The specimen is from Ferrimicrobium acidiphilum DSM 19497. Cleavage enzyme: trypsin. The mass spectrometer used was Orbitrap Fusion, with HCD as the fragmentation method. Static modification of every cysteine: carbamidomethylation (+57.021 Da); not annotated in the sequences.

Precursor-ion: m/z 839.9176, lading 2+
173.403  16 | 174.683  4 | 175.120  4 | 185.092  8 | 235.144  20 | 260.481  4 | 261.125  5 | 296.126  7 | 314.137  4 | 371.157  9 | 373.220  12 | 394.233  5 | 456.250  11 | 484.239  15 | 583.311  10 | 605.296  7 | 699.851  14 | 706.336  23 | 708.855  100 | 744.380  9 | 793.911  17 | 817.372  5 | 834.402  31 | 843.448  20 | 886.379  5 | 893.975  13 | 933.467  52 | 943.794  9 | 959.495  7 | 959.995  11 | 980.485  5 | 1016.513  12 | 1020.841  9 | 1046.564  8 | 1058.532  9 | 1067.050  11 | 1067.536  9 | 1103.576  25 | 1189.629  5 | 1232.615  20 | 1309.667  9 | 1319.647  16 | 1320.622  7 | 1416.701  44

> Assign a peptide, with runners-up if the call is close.
  YVPSQ[+0.9840]GIVQTEDSVR | very strong

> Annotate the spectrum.
175.12 y1
185.09 PS internal
235.14 a2
296.13 PSQ[+0.9840]-H2O internal
314.14 PSQ[+0.9840] internal
371.16 PSQ[+0.9840]G internal
484.24 PSQ[+0.9840]GI internal
583.31 PSQ[+0.9840]GIV internal
605.30 y5
699.85 y13-H2O^2+
706.34 y6
708.86 y13^2+
817.37 y7-NH3
834.40 y7
933.47 y8
1046.56 y9
1103.58 y10
1232.62 y11
1319.65 y12
1416.70 y13

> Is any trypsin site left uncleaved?
It has none.

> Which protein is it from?
histidine kinase (arlS1, A0A0D8FXY9), residues 125 to 139.

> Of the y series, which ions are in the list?
y1, y5, y6, y7, y8, y9, y10, y11, y12 and y13.